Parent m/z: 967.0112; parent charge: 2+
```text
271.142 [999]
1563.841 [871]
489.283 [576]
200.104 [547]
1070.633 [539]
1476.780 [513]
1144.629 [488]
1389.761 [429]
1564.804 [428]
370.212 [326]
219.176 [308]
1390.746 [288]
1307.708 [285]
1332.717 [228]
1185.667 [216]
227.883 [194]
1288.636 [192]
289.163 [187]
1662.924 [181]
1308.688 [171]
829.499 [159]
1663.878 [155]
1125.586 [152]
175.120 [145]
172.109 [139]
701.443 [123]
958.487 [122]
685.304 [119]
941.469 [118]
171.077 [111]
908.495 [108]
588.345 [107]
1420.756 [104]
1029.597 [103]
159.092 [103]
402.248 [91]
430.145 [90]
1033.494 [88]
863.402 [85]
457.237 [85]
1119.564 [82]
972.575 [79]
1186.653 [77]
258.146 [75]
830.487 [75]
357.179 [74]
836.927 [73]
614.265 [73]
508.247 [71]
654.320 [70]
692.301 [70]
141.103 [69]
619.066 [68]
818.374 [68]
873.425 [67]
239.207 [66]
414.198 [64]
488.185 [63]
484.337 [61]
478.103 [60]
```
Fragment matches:
175.120	y1
289.163	y3
402.248	y4
489.283	y5
588.345	y6
701.443	y7
829.499	y8
1070.633	y11
1185.667	y12
1332.717	y13
1389.761	y14
1476.780	y15
1563.841	y16
1662.924	y17
200.104	b2
271.142	b3
370.212	b4
457.237	b5
863.402	b9
172.109	a2
958.487	p-NH3++
258.146	int(AVS)
357.179	int(DGAI)
Likeliest peptide: (cam)-AAAVSSGFDGAIQLVSLGGR (leaning)
Measured neutral mass: 1932.008 Da

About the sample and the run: Organism: Homo sapiens. Recorded for this sample: material: laser-microdissected glomeruli (FFPE kidney biopsy); clinical group: dense deposit disease. Cleaved with trypsin.